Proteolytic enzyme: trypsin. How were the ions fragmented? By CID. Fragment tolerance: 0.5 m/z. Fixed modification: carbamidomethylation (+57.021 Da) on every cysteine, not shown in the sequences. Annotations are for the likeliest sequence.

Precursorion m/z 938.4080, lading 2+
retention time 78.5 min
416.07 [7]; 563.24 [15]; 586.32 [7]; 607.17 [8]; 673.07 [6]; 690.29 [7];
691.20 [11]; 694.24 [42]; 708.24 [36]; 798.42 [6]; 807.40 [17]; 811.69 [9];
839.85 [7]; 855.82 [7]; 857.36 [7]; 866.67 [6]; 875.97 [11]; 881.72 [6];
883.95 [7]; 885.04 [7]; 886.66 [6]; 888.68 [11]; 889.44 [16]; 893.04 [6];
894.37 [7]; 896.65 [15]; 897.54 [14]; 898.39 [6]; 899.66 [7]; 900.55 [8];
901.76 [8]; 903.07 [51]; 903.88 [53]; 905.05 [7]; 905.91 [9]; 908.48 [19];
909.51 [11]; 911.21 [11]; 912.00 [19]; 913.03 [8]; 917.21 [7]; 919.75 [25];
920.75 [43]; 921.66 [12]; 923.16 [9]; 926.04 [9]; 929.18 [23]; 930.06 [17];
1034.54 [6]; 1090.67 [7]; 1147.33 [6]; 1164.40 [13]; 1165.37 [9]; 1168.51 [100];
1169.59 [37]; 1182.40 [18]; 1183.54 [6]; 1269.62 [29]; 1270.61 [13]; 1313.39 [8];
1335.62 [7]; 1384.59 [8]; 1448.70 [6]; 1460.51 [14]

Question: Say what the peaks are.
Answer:
416.07: y4
563.24: y5
694.24: y6
807.40: y7
908.48: y8
1168.51: y10
1269.62: y11
1384.59: y12
607.17: b5
708.24: b6
1182.40: b10
1313.39: b11
1460.51: b12
798.42: y14-H2O 2+
690.29: b6-H2O
691.20: b6-NH3
1164.40: b10-H2O
929.18: precursor-H2O 2+
909.51: y8 isotope
1165.37: b10-H2O isotope
1169.59: y10 isotope
1183.54: b10 isotope
1270.61: y11 isotope

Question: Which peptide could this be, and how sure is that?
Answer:
#1 DFDNDTPYTIMFGPDK (prob. 0.99)

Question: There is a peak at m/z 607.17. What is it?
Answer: The identity of the m/z 607.17 peak is b5: the first 5 residues (DFDND), charge 1+.

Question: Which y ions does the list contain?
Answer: y4, y5, y6, y7, y8, y10, y11 and y12.